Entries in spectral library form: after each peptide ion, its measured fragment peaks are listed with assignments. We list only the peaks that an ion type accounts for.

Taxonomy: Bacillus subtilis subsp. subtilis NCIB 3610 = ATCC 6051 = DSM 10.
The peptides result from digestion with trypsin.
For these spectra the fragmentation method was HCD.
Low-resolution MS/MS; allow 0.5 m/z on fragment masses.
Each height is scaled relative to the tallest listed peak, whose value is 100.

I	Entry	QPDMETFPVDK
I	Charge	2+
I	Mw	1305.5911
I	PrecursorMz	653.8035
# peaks
208.14 = 20 [b2-H2O]
209.12 = 31 [b2-NH3]
226.12 = 19 [b2]
262.19 = 50 [y2]
323.17 = 8 [b3-H2O]
324.18 = 87 [b3-NH3]
341.17 = 13 [b3]
361.16 = 11 [y3]
440.22 = 8 [y4-H2O]
455.11 = 14 [b4-NH3]
458.25 = 100 [y4]
459.20 = 20 [y4 isotope]
583.18 = 7 [b5-H2O]
605.21 = 24 [y5]
644.94 = 64 [precursor-H2O++]
685.21 = 12 [b6-NH3]
706.33 = 29 [y6]
831.24 = 25 [b7-H2O]
835.29 = 20 [y7]
1027.48 = 9 [b9-H2O]
Assignment confidence: almost certain